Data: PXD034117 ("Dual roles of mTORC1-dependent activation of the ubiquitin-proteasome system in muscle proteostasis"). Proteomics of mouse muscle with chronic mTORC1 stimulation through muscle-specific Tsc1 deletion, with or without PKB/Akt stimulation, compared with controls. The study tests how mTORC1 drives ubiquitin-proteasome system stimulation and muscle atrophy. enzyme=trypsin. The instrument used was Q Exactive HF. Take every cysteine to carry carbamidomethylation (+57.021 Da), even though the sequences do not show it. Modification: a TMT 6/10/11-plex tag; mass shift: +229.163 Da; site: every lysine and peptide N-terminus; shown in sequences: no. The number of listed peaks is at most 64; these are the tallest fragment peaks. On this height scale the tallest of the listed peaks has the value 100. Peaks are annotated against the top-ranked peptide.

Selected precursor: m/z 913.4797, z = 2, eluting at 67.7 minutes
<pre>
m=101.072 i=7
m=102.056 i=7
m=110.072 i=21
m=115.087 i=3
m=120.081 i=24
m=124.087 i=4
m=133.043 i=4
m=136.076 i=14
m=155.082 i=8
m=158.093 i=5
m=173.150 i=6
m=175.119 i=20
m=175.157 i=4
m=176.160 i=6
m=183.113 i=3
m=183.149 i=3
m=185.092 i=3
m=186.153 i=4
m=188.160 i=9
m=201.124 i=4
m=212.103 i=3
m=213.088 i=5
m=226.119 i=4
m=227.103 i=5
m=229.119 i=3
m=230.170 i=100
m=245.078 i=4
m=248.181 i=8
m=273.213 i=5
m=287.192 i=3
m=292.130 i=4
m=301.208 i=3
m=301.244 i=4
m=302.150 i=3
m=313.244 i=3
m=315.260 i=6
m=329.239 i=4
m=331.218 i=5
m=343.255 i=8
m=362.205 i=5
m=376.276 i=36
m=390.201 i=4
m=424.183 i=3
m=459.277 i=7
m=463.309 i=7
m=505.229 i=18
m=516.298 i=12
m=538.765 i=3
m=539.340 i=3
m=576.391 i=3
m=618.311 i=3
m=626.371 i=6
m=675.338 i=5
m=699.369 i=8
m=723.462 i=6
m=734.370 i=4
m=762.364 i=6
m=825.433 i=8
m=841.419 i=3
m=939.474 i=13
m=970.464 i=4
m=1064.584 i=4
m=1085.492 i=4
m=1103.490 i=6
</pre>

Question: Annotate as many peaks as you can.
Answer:
| m/z | ion |
|---|---|
| 376.276 | y1 +K |
| 463.309 | y2 +S |
| 576.391 | y3 +L |
| 723.462 | y4 +F |
| 1064.584 | y7 +PED |
| 390.201 | b1 +C |
| 505.229 | b2 +D |
| 618.311 | b3 +L |
| 675.338 | b4 +G |
| 762.364 | b5 +S |
| 1103.490 | b8 +PED |
| 362.205 | a1 |
| 734.370 | a5 |
| 102.056 | Imm-E |
| 120.081 | Imm-F |
| 133.043 | Imm-C(cam) |
| 230.170 | tag ion |

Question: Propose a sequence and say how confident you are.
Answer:
#1 CDLGSPEDFLSK (confidence 99%)

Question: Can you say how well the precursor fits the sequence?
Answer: m/z calculated: 913.4739. Resulting error: +6.3 ppm.

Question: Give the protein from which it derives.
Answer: ATP-dependent RNA helicase DHX29 (Dhx29, Q6PGC1), residues 1024 to 1035.

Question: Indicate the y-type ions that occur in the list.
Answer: y1, y2, y3, y4 and y7.

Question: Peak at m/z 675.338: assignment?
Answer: The signal at m/z 675.338 corresponds to b4, namely the first 4 residues (CDLG), charge 1+.